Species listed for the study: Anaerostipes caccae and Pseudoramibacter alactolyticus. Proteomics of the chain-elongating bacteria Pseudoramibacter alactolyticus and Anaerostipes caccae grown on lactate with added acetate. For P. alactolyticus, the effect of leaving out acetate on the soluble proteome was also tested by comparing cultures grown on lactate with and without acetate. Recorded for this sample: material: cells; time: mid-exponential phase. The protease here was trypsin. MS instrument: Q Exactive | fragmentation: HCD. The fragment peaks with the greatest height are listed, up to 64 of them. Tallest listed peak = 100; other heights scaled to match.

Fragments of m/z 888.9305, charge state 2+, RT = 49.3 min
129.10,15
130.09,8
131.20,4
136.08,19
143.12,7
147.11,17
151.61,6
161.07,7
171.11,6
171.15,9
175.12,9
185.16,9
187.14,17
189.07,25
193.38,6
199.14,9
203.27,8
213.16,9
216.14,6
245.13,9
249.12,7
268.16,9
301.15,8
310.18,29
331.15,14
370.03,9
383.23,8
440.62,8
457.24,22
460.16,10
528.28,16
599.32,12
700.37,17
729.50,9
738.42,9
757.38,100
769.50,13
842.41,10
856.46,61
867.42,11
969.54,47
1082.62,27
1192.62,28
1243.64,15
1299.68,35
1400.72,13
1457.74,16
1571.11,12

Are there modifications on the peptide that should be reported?
Yes. The peptide carries the following: carbamidomethylation on C7.

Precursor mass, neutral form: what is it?
1775.846 Da, the result of (m/z minus 1.00728) times 2.

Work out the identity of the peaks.
129.10 y1-H2O
130.09 y1-NH3
136.08 Imm-Y
147.11 y1
161.07 a2
189.07 b2
301.15 GTAA internal
310.18 y2
331.15 GC(cam)L internal
457.24 y3
460.16 b5-H2O
528.28 y4
599.32 y5
700.37 y6
757.38 y7
856.46 y8
969.54 y9
1082.62 y10
1299.68 y12
1400.72 y13
1457.74 y14

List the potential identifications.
{"MGMGTGC(cam)LLVGTAAFYK": "99%"}

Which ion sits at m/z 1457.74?
That peak, m/z 1457.74, is y14: the last 14 residues (GTGCLLVGTAAFYK), charge 1+.

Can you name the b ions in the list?
b2.

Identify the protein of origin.
FMN-binding protein (HMP0721_1534, E6MHP9, Pseudoramibacter alactolyticus), residues 96 to 112.

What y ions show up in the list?
y1, y2, y3, y4, y5, y6, y7, y8, y9, y10, y12, y13 and y14.